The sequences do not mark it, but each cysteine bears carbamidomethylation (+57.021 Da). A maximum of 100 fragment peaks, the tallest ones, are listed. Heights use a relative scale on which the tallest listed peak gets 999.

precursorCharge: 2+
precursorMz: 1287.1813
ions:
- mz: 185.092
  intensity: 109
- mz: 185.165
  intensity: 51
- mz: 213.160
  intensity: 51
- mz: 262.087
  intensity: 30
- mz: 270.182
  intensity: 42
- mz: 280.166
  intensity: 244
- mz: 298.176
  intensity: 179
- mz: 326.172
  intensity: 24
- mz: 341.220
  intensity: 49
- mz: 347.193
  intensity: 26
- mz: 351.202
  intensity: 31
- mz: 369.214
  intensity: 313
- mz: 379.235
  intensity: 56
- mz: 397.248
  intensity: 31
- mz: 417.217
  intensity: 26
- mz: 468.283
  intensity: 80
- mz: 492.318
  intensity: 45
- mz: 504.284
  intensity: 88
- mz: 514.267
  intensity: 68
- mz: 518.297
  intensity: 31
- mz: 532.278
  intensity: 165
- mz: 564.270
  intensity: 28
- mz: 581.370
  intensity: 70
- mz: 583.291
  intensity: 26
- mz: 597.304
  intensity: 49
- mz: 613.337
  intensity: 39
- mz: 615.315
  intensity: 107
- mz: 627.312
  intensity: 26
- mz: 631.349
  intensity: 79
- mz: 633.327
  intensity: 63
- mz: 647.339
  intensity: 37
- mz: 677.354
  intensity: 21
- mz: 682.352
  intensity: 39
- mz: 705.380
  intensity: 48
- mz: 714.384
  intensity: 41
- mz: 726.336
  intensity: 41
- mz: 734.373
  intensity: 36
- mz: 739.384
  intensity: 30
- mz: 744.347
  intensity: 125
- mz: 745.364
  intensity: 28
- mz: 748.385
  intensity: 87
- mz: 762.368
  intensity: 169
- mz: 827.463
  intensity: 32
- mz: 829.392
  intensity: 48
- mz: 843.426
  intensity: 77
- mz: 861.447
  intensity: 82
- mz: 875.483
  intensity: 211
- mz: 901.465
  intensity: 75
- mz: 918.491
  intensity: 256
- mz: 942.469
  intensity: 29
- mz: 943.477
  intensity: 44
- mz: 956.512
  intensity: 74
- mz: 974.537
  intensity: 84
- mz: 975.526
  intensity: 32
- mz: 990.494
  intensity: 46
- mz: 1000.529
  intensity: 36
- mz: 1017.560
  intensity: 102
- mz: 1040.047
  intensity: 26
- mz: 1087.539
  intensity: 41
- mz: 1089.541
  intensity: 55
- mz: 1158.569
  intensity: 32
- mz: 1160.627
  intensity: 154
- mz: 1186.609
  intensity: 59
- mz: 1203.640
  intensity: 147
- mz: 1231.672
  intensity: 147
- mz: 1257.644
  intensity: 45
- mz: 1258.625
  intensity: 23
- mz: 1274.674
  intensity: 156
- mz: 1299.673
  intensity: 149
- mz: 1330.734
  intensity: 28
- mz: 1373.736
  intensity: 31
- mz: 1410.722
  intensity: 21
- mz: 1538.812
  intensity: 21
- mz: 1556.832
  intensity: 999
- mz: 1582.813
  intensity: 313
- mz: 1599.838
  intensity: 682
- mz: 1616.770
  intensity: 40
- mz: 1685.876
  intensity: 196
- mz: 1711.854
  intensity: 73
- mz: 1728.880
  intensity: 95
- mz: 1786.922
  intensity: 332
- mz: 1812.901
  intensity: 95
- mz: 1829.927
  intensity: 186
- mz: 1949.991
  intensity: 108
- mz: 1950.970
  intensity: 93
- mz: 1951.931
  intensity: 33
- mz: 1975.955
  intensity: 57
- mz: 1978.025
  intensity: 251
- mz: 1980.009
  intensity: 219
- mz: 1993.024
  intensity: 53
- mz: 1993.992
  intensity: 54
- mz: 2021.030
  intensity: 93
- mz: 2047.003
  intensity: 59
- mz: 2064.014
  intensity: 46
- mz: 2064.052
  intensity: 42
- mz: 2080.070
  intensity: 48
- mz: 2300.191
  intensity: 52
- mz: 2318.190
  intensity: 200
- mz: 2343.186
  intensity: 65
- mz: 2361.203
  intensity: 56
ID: VIPSIAYTEPEVAWVGLTEK[+43.0058]EAK, probability 90%
Monoisotopic mass: 2572.3425 Da
Precursor mass error: +2.2 ppm
Intensity explained: 46%
Bond coverage: 16 of 22
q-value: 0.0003
Explained peaks: {"y14": 1599.838, "internal PSIA": 369.214, "y14-NH3": 1582.813, "y8": 918.491, "internal IPS-H2O": 280.166, "y16": 1829.927, "internal IPS": 298.176, "internal PSIAY": 532.278, "y11": 1274.674, "b12": 1299.673, "y10": 1203.640, "y9": 1017.560, "y15": 1728.880, "y16-NH3": 1812.901, "y6": 748.385, "y8-NH3": 901.465, "b9-H2O": 956.512, "y15-NH3": 1711.854, "b6": 581.370, "y21-H2O": 2343.186, "internal PSIAYT": 633.327, "y18-NH3": 2047.003, "y10-NH3": 1186.609, "y17-NH3": 1975.955, "y21": 2361.203, "b4-H2O": 379.235, "y17": 1993.024, "b2": 213.160, "a2": 185.165, "y18": 2064.014, "b5-H2O": 492.318, "y11-NH3": 1257.644, "internal VGL": 270.182, "internal PEVAWV": 682.352, "y5": 647.339, "y9-NH3": 1000.529, "b8-H2O": 827.463, "y12": 1373.736, "y4": 518.297, "b4": 397.248, "y3": 347.193, "internal PEVAW": 583.291, "internal PEV": 326.172, "b14-H2O": 1538.812}

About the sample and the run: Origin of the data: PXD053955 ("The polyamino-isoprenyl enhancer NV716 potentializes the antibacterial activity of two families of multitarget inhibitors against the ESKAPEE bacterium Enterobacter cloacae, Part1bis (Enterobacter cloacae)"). The analysed material came from Enterobacter cloacae. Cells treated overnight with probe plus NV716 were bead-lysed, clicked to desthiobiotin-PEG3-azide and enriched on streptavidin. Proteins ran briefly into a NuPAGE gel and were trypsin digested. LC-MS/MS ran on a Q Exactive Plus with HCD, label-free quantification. Experimental condition: strain: ATCC 23355; material: cell lysate; extract: streptavidin enrichment of click-labelled proteins. enzyme=trypsin. Source instrument: Q Exactive Plus. Charge deconvolution was applied to those fragments whose charge was readable.